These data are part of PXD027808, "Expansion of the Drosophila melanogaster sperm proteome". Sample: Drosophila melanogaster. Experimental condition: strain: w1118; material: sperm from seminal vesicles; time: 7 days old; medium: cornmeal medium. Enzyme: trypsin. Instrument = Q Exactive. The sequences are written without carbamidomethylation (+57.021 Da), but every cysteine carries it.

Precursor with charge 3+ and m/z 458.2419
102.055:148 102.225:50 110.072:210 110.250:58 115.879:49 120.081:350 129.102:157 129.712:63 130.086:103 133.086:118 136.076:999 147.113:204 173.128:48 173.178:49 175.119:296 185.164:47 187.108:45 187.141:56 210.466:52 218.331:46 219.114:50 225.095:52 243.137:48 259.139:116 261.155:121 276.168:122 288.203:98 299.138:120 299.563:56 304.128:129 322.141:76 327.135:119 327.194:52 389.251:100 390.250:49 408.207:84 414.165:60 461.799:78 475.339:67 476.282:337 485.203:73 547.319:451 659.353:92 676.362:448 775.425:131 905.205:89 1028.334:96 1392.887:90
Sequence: ASYYIVEASLTR 99%
PTMs: none; Chemical formula: C62H97N15O20; Theoretical neutral mass: 1371.7034 Da; Precursor mass error: +0.3 ppm; Bonds covered: 9 of 11; Taxon: Drosophila melanogaster; Measured neutral mass: 1371.704 Da
Peak assignments: 102.055 [imm. E], 136.076 [imm. Y], 175.119 [y1], 259.139 [y2-NH3], 276.168 [y2], 299.138 [YY-CO internal], 304.128 [b3-H2O], 322.141 [b3], 327.135 [YY internal], 389.251 [y3], 414.165 [SYY internal], 476.282 [y4], 485.203 [b4], 547.319 [y5], 676.362 [y6], 775.425 [y7]